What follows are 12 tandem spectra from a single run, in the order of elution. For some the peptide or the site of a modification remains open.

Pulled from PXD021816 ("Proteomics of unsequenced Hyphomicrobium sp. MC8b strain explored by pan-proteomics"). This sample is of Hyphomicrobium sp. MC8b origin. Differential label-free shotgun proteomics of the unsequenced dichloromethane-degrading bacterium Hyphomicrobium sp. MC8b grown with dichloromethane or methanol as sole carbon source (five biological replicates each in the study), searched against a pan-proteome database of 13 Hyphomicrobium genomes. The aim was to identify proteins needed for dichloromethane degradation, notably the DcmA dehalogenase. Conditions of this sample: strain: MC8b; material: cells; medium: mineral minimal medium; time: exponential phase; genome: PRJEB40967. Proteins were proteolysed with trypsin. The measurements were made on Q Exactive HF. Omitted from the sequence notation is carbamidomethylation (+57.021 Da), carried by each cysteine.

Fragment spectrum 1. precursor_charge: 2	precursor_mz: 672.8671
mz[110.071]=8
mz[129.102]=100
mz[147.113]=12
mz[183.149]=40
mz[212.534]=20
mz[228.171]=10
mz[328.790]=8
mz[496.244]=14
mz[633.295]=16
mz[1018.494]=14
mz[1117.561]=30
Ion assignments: y_1 at 147.11, y_4 at 496.24, y_5 at 633.30, y_9 at 1018.49, y_10 at 1117.56, b_2 at 228.17, y_1-H2O at 129.10, imm H at 110.07
Suggested sequence: KVVSNAIHDAYK
Certainty: fairly confident
Runners-up: -
PTMs: none | Calculated mass: 1343.7197 Da | Precursor neutral mass: 1343.720 Da | Order not shown by the fragments: K1-V2, S4-I7, D9-Y11

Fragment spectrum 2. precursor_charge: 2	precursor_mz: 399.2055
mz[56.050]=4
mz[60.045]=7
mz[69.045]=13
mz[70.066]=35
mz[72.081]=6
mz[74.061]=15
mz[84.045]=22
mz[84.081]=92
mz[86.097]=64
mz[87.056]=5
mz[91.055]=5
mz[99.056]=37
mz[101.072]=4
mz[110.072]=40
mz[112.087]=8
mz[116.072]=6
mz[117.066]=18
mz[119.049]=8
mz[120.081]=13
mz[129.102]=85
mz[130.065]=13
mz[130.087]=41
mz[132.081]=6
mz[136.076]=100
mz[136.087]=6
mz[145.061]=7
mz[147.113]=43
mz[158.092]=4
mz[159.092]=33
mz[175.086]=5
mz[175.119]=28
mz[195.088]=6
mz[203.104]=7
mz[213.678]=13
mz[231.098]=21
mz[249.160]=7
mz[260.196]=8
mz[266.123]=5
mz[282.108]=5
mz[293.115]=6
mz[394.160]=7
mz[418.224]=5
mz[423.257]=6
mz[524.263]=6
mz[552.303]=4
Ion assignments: -
Suggested sequence: no peptide assigned
Precursor neutral mass: 796.396 Da

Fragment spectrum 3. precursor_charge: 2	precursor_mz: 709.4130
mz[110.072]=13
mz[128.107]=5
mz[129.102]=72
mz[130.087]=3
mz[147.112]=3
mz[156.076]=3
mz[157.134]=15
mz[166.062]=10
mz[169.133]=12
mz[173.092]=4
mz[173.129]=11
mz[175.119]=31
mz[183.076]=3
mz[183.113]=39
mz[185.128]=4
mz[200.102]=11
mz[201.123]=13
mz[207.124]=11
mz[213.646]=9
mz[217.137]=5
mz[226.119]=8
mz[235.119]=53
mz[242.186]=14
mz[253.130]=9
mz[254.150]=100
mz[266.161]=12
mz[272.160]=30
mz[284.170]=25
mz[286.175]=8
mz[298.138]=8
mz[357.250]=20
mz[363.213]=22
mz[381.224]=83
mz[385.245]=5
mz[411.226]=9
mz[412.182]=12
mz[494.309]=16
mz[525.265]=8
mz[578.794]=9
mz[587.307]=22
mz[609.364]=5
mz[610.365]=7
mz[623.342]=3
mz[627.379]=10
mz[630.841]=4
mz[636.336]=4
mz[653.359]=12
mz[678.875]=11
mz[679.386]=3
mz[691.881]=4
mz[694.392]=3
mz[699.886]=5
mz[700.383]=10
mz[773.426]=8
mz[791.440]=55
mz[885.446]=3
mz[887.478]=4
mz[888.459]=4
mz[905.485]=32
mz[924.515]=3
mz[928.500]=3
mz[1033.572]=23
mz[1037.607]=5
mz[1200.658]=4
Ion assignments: y_1 at 147.11, y_2 at 284.17, y_3 at 381.22, y_4 at 494.31, y_5 at 623.34, y_6 at 694.39, y_7 at 791.44, y_8 at 905.49, y_9 at 1033.57, y_11++ at 609.36, b_2 at 201.12, b_3 at 272.16, b_4 at 385.25, b_6 at 627.38, b_9 at 924.52, b_10 at 1037.61, y_1-H2O at 129.10, y_1-NH3 at 130.09, y_2-H2O at 266.16, y_3-H2O at 363.21, y_7-H2O at 773.43, y_8-H2O at 887.48, y_8-NH3 at 888.46, y_11-NH3 at 1200.66, b_2-H2O at 183.11, b_3-H2O at 254.15, b_6-NH3 at 610.37, a_2 at 173.13, a_4 at 357.25, int AI-CO at 157.13, int TA at 173.09, int AI at 185.13, int PH-CO at 207.12, int PH at 235.12, int IK at 242.19, int TAI at 286.18, int PAE at 298.14, int PAEL at 411.23, int NPAE at 412.18, imm H at 110.07
Suggested sequence: VTAIKNPAELPHK
Certainty: confident
Runners-up: -
PTMs: none | Calculated mass: 1416.8089 Da | Precursor neutral mass: 1416.811 Da | Order not shown by the fragments: V1-T2

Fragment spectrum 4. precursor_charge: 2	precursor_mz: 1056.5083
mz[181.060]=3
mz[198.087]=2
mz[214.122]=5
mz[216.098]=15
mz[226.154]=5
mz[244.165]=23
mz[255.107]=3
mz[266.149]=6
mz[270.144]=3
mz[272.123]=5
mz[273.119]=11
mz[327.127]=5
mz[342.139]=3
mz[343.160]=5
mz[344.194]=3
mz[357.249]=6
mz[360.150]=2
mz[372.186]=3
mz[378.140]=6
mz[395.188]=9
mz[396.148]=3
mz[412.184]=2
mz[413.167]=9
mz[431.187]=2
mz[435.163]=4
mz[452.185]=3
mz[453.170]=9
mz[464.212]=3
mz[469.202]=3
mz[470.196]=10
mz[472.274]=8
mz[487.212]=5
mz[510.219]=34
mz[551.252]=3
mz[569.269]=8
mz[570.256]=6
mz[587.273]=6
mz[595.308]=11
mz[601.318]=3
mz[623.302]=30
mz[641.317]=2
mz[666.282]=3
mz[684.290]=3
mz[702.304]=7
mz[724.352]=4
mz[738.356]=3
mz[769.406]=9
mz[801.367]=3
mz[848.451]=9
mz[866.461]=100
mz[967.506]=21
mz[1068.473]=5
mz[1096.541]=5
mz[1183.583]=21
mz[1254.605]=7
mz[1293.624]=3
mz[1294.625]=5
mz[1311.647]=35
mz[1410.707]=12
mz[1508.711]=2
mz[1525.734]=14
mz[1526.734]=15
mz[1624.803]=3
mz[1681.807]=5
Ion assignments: -
Suggested sequence: no peptide assigned
Precursor neutral mass: 2111.002 Da

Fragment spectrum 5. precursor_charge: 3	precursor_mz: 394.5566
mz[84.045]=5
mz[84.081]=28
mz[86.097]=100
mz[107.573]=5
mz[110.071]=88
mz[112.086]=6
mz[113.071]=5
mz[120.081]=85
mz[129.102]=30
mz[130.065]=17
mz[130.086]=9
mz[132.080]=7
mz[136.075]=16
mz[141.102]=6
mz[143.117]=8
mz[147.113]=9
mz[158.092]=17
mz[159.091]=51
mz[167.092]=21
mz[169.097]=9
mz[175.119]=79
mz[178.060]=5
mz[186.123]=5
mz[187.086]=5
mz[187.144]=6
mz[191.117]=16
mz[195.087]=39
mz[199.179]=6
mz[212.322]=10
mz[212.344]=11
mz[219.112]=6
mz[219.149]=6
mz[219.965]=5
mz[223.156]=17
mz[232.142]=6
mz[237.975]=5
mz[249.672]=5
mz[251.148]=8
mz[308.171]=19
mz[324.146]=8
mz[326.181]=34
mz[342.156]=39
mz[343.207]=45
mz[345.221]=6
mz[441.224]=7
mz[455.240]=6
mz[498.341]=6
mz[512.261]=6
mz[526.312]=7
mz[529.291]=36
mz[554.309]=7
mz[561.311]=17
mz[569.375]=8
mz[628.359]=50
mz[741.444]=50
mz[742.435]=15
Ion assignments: y_1 at 175.12, y_3 at 343.21, y_4 at 529.29, y_5 at 628.36, y_6 at 741.44, b_4 at 441.22, b_5 at 554.31, y_1-NH3 at 158.09, y_3-NH3 at 326.18, y_4-NH3 at 512.26, a_2 at 219.15, a_5 at 526.31, int PA-CO at 141.10, int GH-CO at 167.09, int PA at 169.10, int GH at 195.09, int HL-CO at 223.16, int HL at 251.15, int GHL at 308.17, int FGH at 342.16, int FGHL at 455.24, imm L/I at 86.10, imm H at 110.07, imm R-NH3 at 112.09, imm F at 120.08, imm W at 159.09
Suggested sequence: VFGHLVWPAR
Certainty: leaning
Runners-up: -
Precursor neutral mass: 1180.648 Da

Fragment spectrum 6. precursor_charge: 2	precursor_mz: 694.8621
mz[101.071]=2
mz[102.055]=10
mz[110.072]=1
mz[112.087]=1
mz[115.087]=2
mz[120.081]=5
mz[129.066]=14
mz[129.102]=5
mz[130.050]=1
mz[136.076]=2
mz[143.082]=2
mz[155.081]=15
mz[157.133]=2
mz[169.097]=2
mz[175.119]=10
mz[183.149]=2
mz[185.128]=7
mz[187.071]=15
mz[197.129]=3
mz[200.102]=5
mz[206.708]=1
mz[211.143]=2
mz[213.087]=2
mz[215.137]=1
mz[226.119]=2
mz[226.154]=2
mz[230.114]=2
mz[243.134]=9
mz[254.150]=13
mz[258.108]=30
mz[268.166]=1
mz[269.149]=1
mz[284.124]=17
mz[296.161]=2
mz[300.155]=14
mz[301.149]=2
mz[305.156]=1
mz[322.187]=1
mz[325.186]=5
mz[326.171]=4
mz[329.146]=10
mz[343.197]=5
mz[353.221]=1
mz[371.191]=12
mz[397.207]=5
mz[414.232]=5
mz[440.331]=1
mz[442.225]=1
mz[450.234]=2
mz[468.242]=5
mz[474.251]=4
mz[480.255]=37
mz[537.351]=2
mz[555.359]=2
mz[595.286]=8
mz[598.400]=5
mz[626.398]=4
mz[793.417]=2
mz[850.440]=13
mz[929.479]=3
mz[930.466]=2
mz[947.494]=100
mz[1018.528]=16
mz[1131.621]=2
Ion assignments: -
Suggested sequence: unknown
Precursor neutral mass: 1387.710 Da

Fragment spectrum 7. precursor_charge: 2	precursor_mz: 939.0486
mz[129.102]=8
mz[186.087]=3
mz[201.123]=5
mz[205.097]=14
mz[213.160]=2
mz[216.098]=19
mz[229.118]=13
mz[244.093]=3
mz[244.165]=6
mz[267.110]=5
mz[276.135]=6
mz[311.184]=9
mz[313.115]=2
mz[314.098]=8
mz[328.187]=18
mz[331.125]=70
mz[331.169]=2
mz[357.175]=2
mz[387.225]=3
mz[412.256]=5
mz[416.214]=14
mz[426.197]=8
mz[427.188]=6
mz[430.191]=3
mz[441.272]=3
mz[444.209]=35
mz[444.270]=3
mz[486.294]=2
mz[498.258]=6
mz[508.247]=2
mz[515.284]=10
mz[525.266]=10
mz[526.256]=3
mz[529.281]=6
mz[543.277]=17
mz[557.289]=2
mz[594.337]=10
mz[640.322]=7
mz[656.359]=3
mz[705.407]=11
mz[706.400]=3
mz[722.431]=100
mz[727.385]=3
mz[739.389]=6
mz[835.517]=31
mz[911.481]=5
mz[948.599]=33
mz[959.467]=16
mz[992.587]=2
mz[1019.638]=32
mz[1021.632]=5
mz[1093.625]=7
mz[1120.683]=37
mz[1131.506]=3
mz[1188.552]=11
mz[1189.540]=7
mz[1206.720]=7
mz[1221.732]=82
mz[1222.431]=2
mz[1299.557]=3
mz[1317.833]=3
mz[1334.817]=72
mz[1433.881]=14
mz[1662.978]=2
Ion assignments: -
Suggested sequence: none found
Precursor neutral mass: 1876.083 Da

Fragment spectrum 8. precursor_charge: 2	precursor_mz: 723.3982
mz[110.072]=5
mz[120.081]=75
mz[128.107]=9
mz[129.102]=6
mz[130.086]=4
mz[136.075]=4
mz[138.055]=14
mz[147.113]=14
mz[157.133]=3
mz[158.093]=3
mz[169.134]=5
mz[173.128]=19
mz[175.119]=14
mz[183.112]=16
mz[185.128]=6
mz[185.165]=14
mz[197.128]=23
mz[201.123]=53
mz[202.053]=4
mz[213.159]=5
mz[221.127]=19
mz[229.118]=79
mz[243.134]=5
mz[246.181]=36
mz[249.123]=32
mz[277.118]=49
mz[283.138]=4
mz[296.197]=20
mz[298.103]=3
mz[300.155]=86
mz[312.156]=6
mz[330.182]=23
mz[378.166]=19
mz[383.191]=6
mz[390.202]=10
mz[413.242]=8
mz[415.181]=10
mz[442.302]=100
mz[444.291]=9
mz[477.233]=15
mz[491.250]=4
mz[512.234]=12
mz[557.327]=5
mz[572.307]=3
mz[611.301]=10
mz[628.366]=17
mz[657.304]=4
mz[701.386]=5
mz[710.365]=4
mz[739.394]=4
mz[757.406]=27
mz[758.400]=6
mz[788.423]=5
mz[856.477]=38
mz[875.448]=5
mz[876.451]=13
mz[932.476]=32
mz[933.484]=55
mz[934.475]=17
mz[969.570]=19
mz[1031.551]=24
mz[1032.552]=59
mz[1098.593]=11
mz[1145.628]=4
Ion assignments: y_1 at 147.11, y_2 at 246.18, y_4 at 442.30, y_5 at 557.33, y_6 at 628.37, y_7 at 757.41, y_8 at 856.48, y_10 at 1098.59, b_2 at 201.12, b_4 at 477.23, y_1-H2O at 129.10, y_1-NH3 at 130.09, y_7-H2O at 739.39, b_2-H2O at 183.11, b_3-H2O at 330.18, b_5-H2O at 572.31, a_2 at 173.13, int PVV at 296.20, int DPV at 312.16, int TFE at 378.17, int ADPV at 383.19, int FEI at 390.20, int VEAD at 415.18, int TFEI at 491.25, imm F at 120.08
Suggested sequence: VTFEIVEADPVVK
Certainty: confident
Runners-up: -
PTMs: none | Calculated mass: 1444.7813 Da | Precursor neutral mass: 1444.782 Da | Order not shown by the fragments: V1-T2, P10-V11
Likely co-fragmented peptide: DIAIVGSSGAELGVR (2+), giving y_1 at 175.12, b_2 at 229.12, b_3 at 300.16, b_4 at 413.24, y_4 at 444.29, y_8 at 788.42, y_10 at 932.48, y_11 at 1031.55

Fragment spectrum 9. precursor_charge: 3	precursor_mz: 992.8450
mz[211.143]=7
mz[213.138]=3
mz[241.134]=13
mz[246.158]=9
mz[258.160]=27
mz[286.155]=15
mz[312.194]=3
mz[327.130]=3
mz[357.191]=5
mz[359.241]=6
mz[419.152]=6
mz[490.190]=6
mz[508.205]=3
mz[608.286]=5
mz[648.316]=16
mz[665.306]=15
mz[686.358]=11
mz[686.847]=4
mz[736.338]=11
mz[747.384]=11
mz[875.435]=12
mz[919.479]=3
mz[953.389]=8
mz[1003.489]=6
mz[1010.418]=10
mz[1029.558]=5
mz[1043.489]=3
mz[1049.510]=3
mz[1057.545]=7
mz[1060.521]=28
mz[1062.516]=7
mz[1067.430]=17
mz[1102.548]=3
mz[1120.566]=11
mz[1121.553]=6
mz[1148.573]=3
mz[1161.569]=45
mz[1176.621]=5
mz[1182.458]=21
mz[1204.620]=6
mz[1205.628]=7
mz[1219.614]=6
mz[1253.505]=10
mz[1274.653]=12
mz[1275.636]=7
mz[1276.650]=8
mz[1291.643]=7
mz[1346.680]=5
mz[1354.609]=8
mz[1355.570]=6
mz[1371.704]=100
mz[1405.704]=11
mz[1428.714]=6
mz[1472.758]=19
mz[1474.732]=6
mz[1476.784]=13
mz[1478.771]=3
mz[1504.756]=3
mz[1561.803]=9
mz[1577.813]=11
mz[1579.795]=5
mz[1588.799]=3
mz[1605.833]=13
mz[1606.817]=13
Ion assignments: y_2 at 246.16, y_3 at 359.24, y_5 at 648.32, y_6 at 747.38, y_7 at 875.44, y_8 at 1003.49, y_9 at 1060.52, y_10 at 1161.57, y_11 at 1274.65, y_12 at 1371.70, y_12++ at 686.36, y_13 at 1472.76, b_2 at 286.16, b_3 at 357.19, b_9 at 1057.55, b_10 at 1204.62, b_11 at 1291.64, b_12 at 1405.70, b_13 at 1504.76, b_14 at 1605.83, y_9-NH3 at 1043.49, b_14-NH3 at 1588.80, a_2 at 258.16, a_9 at 1029.56, a_13 at 1476.78, a_14 at 1577.81, int PI at 211.14, int TPI at 312.19, b_10 iso1 at 1205.63
Suggested sequence: WVAPVRGQYFSNVTPITGQQVCEIAR
Certainty: confident
Runners-up: -
PTMs: only the fixed ones | Calculated mass: 2975.5076 Da | Precursor neutral mass: 2975.513 Da | Order not shown by the fragments: W1-V2, P4-Y9, C22-E23, A25-R26

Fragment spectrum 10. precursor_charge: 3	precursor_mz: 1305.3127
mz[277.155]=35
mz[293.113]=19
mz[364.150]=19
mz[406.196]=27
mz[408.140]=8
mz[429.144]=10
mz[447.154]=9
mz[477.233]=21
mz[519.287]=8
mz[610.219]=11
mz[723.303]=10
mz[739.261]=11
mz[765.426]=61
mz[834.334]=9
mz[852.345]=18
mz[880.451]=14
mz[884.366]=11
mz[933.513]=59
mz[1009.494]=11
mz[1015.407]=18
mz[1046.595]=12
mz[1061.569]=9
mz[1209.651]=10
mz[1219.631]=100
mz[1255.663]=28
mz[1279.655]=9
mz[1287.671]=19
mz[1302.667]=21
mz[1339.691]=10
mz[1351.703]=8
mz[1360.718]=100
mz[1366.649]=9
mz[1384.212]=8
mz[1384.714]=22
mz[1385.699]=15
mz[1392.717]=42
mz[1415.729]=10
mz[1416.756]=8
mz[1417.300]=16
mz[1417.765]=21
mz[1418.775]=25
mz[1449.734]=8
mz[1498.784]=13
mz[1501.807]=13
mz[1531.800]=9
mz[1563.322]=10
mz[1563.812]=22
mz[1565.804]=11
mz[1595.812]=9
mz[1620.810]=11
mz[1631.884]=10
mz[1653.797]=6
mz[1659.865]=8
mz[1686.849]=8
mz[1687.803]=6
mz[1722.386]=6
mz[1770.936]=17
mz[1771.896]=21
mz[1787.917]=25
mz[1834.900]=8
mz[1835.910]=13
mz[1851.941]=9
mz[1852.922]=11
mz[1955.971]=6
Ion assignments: -
Suggested sequence: no peptide assigned
Precursor neutral mass: 3912.916 Da

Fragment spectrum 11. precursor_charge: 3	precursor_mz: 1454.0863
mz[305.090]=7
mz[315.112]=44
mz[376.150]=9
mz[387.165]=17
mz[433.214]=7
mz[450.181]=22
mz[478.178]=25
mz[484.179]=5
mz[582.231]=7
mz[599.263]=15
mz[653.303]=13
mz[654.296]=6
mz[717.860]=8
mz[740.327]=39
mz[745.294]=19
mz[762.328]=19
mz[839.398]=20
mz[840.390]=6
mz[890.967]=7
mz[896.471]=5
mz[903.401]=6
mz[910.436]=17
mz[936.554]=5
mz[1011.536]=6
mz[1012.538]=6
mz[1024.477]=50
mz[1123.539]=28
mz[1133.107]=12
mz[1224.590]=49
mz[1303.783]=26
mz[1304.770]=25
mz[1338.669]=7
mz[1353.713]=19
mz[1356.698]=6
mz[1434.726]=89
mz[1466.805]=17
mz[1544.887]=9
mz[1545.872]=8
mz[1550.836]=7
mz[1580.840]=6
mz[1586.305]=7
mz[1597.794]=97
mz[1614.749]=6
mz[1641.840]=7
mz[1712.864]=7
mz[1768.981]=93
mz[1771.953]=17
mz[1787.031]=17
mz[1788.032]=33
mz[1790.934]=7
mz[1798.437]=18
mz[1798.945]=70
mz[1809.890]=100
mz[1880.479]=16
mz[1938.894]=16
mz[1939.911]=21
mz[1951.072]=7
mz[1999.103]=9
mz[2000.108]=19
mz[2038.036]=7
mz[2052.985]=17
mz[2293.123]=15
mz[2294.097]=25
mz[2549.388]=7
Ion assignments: -
Suggested sequence: unidentified
Precursor neutral mass: 4359.237 Da

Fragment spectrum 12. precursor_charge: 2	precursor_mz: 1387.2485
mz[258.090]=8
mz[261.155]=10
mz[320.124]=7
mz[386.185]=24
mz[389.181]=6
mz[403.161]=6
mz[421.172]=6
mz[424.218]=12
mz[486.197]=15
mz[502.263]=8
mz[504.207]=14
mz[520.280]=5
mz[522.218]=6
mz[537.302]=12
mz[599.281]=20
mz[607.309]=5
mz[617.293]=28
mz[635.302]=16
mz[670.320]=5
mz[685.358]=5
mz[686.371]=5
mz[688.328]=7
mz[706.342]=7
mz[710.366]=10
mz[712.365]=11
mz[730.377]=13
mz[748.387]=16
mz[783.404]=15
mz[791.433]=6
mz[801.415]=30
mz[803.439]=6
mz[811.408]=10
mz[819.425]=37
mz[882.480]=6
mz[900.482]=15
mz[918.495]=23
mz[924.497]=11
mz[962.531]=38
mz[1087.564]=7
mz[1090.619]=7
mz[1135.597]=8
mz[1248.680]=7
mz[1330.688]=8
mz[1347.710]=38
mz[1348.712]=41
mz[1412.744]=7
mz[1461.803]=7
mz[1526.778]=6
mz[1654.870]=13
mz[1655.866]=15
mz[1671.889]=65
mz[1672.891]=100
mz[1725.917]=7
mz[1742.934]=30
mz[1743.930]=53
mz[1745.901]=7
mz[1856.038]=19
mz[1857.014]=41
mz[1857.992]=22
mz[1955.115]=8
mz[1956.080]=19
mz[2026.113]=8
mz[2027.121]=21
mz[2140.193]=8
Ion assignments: y_2 at 261.16, y_3 at 424.22, y_4 at 537.30, y_8 at 962.53, y_9 at 1090.62, y_11 at 1347.71, y_14 at 1671.89, y_15 at 1742.93, y_18 at 2026.11, b_3 at 320.12, b_4 at 421.17, b_5 at 522.22, b_6 at 635.30, b_7 at 748.39, b_8 at 819.43, b_9 at 918.50, y_4-NH3 at 520.28, y_11-NH3 at 1330.69, y_14-NH3 at 1654.87, y_15-NH3 at 1725.92, b_4-H2O at 403.16, b_5-H2O at 504.21, b_6-H2O at 617.29, b_7-H2O at 730.38, b_8-H2O at 801.42, b_9-H2O at 900.48, a_6 at 607.31, a_8 at 791.43, int PC at 258.09, int PCK at 386.19, int PNLPCK at 710.37, y_11 iso1 at 1348.71, y_14-NH3 iso1 at 1655.87, y_14 iso1 at 1672.89, y_15 iso1 at 1743.93
Suggested sequence: DGFTTLLAVIAPNLPCKPNTILYNK
Certainty: confident
Runners-up: -
PTMs: only the fixed ones | Calculated mass: 2772.4884 Da | Precursor neutral mass: 2772.482 Da | Order not shown by the fragments: D1-F3, P12-L14, P15-C16, P18-I21, N24-K25